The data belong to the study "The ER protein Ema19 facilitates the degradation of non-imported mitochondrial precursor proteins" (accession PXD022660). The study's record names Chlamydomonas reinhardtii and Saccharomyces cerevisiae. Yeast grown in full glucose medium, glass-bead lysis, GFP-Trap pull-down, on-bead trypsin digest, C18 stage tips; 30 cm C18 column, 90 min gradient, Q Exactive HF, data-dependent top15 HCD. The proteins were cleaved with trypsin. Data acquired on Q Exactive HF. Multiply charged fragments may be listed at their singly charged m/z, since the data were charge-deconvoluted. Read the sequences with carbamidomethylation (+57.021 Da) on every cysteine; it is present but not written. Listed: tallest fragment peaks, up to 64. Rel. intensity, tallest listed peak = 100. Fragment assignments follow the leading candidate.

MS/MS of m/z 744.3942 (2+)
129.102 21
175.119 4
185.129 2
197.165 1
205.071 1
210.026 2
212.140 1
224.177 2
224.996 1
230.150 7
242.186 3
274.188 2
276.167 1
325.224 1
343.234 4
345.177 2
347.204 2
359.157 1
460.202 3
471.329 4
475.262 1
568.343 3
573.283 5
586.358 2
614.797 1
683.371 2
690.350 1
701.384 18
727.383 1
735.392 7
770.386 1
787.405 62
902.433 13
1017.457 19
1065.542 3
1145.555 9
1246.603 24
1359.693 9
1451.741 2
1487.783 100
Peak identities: y1+ = 175.119, TK-H2O internal = 212.140, b2-H2O+ = 224.177, TK internal = 230.150, b2+ = 242.186, y2+ = 276.167, b3-H2O+ = 325.224, b3+ = 343.234, TKD internal = 345.177, y3+ = 347.204, KDD internal = 359.157, TKDD internal = 460.202, b4+ = 471.329, y4+ = 475.262, b5-H2O+ = 568.343, y10++ = 573.283, b5+ = 586.358, y11-H2O++ = 614.797, b6-H2O+ = 683.371, y6+ = 690.350, b6+ = 701.384, parent-H2O++ = 735.392, y7-NH3+ = 770.386, y7+ = 787.405, y8+ = 902.433, y9+ = 1017.457, y10+ = 1145.555, y11+ = 1246.603, y12+ = 1359.693, parent+ = 1487.783
Matches:
1. KLTKDDPSQQATR | confident, 99%
Formula: C61H106N20O23
Calculated monoisotopic mass: 1486.7740 Da
Matched intensity: 89%
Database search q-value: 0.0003
Residues whose order the peaks leave open: S8-Q9